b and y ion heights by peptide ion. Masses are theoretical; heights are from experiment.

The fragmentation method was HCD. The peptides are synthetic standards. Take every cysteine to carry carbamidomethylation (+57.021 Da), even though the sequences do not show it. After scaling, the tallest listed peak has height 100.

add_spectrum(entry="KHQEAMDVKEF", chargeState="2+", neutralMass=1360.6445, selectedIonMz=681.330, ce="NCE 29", mz_values=np.array([166.086, 266.161, 295.129, 363.174, 394.220, 420.687, 423.224, 470.221, 522.292, 523.262, 534.269, 548.753, 594.299, 598.790, 617.282, 637.319, 725.340, 768.360, 839.397, 840.367, 939.435, 968.439, 1067.530, 1096.498, 1196.573, 1233.557]), intensity_values=np.array([5, 26, 10, 1, 9, 10, 35, 7, 29, 6, 26, 1, 7, 100, 60, 5, 9, 4, 4, 40, 58, 5, 13, 11, 1, 3]), annotation=["y1+", "b2+", "y2+", "b6++", "b3+", "b7++", "y3+", "b8++", "y4+", "b4+", "b9++", "y9++", "b5+", "b10++", "y10++", "y5+", "b6+", "y6+", "y7+", "b7+", "b8+", "y8+", "b9+", "y9+", "b10+", "y10+"])

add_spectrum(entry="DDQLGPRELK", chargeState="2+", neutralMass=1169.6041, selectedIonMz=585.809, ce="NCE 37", mz_values=np.array([147.113, 231.061, 260.197, 350.211, 359.120, 389.239, 406.753, 470.782, 472.204, 528.296, 545.341, 642.393, 699.415, 782.379, 812.499, 911.422, 940.557, 1024.506]), intensity_values=np.array([30, 36, 9, 3, 34, 2, 3, 3, 2, 4, 2, 23, 100, 3, 46, 11, 7, 3]), annotation=["y1+", "b2+", "y2+", "y6++", "b3+", "y3+", "y7++", "y8++", "b4+", "y9++", "y4+", "y5+", "y6+", "b7+", "y7+", "b8+", "y8+", "b9+"])

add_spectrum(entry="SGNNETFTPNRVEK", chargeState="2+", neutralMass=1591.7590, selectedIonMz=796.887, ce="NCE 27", mz_values=np.array([145.061, 147.113, 259.104, 276.155, 373.147, 375.224, 502.189, 531.325, 603.237, 609.779, 610.817, 645.368, 667.839, 723.834, 724.860, 742.421, 750.305, 753.371, 843.468, 851.353, 990.537, 1091.584, 1218.550, 1220.627, 1317.618, 1334.670, 1446.661]), intensity_values=np.array([2, 13, 5, 13, 9, 6, 26, 4, 8, 4, 3, 2, 14, 9, 17, 100, 7, 6, 52, 10, 45, 55, 6, 13, 11, 5, 12]), annotation=["b2+", "y1+", "b3+", "y2+", "b4+", "y3+", "b5+", "y4+", "b6+", "b11++", "y10++", "y5+", "y11++", "b13++", "y12++", "y6+", "b7+", "y13++", "y7+", "b8+", "y8+", "y9+", "b11+", "y10+", "b12+", "y11+", "b13+"])

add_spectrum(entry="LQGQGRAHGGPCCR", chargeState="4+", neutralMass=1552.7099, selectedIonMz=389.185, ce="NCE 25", mz_values=np.array([175.119, 242.150, 296.620, 438.196, 480.883, 481.749, 495.180, 564.251, 592.233, 628.280, 649.254, 656.791, 706.276]), intensity_values=np.array([5, 6, 24, 100, 28, 6, 9, 21, 14, 6, 10, 7, 14]), annotation=["y1+", "b2+", "y4++", "y12+++", "y13+++", "b10++", "y3+", "y10++", "y4+", "y11++", "y5+", "y12++", "y6+"])

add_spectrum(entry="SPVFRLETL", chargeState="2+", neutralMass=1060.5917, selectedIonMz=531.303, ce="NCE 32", mz_values=np.array([132.102, 185.092, 233.150, 284.160, 294.169, 415.232, 465.756, 475.276, 487.787, 587.330, 631.377, 700.414, 778.446, 829.457, 877.514, 930.504, 974.567]), intensity_values=np.array([17, 31, 25, 10, 1, 5, 3, 1, 29, 8, 13, 4, 100, 32, 87, 11, 9]), annotation=["y1+", "b2+", "y2+", "b3+", "b5++", "b7++", "b8++", "y4+", "y8++", "b5+", "y5+", "b6+", "y6+", "b7+", "y7+", "b8+", "y8+"])

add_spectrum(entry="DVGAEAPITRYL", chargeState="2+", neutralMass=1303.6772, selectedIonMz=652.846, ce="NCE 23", mz_values=np.array([132.102, 215.103, 272.124, 295.165, 343.161, 381.729, 417.248, 451.266, 472.204, 481.769, 505.767, 517.287, 543.241, 545.798, 552.314, 587.299, 595.332, 640.294, 665.398, 753.378, 762.451, 833.488, 854.425, 962.531, 1010.527, 1033.568, 1090.589, 1173.590]), intensity_values=np.array([1, 18, 26, 5, 23, 5, 3, 6, 20, 1, 5, 1, 37, 6, 9, 2, 1, 1, 2, 2, 100, 37, 1, 26, 3, 4, 20, 1]), annotation=["y1+", "b2+", "b3+", "y2+", "b4+", "y6++", "y7++", "y3+", "b5+", "y8++", "b10++", "y9++", "b6+", "y10++", "y4+", "b11++", "y11++", "b7+", "y5+", "b8+", "y6+", "y7+", "b9+", "y8+", "b10+", "y9+", "y10+", "b11+"])